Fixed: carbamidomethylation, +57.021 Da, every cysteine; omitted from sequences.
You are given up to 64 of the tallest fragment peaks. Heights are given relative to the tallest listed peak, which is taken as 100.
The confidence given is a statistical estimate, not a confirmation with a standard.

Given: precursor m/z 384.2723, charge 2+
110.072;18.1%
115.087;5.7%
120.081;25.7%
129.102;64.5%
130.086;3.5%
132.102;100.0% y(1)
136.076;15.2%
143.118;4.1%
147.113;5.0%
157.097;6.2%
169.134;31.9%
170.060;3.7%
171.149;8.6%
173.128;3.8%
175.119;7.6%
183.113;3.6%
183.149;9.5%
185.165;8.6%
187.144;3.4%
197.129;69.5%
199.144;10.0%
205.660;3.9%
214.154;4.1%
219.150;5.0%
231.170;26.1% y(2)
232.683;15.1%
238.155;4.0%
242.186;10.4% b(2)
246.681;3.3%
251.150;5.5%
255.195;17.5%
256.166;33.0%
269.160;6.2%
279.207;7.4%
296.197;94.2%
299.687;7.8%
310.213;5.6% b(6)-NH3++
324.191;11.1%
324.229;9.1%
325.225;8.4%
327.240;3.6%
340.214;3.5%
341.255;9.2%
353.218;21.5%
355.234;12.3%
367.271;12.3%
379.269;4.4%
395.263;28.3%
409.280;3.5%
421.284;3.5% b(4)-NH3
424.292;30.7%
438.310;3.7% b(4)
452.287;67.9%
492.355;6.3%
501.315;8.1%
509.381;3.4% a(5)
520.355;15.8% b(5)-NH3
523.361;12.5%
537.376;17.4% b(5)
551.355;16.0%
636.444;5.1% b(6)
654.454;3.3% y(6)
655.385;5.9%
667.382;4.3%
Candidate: IKPVVVI, 95%
Modified residues: none | Chemical formula: C38H70N8O8 | Calculated mass: 766.5317 Da | Mass error: -2.1 ppm | Share of listed intensity explained: 20% | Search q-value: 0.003 | Protein's organism: Saccharomyces cerevisiae | Termini: one end was not made by the enzyme | Residues whose order the peaks leave open: P3-V4

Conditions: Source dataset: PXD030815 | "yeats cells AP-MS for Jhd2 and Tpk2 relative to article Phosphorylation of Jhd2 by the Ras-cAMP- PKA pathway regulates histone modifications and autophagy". Sample origin: Saccharomyces cerevisiae. Conditions of this sample: material: affinity-purified protein complexes from cell lysate; medium: YPD rich medium; time: grown to OD600 1.0; extract: anti-FLAG or IgG bead affinity purification, on-bead trypsin digest. Cleavage enzyme: trypsin. Tandem mass spectra were obtained on Q Exactive HF by means of HCD fragmentation.